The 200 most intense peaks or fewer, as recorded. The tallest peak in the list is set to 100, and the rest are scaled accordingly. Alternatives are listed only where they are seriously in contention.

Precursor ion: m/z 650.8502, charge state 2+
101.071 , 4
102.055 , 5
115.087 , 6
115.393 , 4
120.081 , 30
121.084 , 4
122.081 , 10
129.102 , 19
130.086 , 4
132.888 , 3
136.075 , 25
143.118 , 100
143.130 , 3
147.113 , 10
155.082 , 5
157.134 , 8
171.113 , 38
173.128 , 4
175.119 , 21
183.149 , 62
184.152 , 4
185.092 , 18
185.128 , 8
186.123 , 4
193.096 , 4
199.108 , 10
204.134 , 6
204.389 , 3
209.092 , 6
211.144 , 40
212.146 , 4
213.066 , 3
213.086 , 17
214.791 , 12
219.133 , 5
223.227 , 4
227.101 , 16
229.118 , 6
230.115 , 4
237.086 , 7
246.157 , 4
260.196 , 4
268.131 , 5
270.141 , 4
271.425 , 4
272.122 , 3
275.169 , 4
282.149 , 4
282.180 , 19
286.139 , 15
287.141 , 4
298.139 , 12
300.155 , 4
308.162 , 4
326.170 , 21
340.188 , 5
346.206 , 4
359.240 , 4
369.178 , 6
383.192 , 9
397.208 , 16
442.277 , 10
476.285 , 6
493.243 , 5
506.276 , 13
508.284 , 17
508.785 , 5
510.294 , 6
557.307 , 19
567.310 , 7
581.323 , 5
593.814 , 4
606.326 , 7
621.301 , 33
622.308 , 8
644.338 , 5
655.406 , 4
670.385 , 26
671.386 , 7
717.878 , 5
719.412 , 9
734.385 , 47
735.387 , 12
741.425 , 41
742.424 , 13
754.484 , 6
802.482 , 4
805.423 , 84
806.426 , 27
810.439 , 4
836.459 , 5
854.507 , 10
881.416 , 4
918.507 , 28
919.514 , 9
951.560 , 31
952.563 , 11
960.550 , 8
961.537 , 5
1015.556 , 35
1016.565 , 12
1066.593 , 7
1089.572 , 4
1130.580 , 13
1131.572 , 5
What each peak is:
m/z 143.118: a2
m/z 171.113: b2
m/z 175.119: y1
m/z 246.157: y2
m/z 268.131: b3-H2O
m/z 282.180: int. PLA
m/z 286.139: b3
m/z 287.141: b3 iso1
m/z 300.155: int. ALD
m/z 326.170: int. IDP
m/z 359.240: y3
m/z 383.192: b4
m/z 397.208: int. DPLA
m/z 442.277: y4-CH4SO
m/z 476.285: y9-CH4SO++
m/z 506.276: y4
m/z 508.284: y9++
m/z 508.785: y9++ iso1
m/z 510.294: int. PLALD
m/z 557.307: y5-CH4SO
m/z 567.310: b6
m/z 621.301: y5
m/z 622.308: y5 iso1
m/z 670.385: y6-CH4SO
m/z 671.386: y6-CH4SO iso1
m/z 734.385: y6
m/z 735.387: y6 iso1
m/z 741.425: y7-CH4SO
m/z 742.424: y7-CH4SO iso1
m/z 805.423: y7
m/z 806.426: y7 iso1
m/z 854.507: y8-CH4SO
m/z 918.507: y8
m/z 919.514: y8 iso1
m/z 951.560: y9-CH4SO
m/z 952.563: y9-CH4SO iso1
m/z 1015.556: y9
m/z 1016.565: y9 iso1
m/z 1066.593: y10-CH4SO
m/z 1130.580: y10
Best hit: GIDPLALDM[Oxidation]LAR
Estimated confidence: 0.99
Not ruled out: none in contention
Backbone bonds with an ion: 10 of 11; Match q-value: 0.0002; Residues the ladder does not order: G1-I2

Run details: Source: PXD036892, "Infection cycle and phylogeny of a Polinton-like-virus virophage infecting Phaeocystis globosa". Conditions of this sample: method: Q Exactive HF. Proteins were cut into peptides with trypsin. Fragmentation: HCD.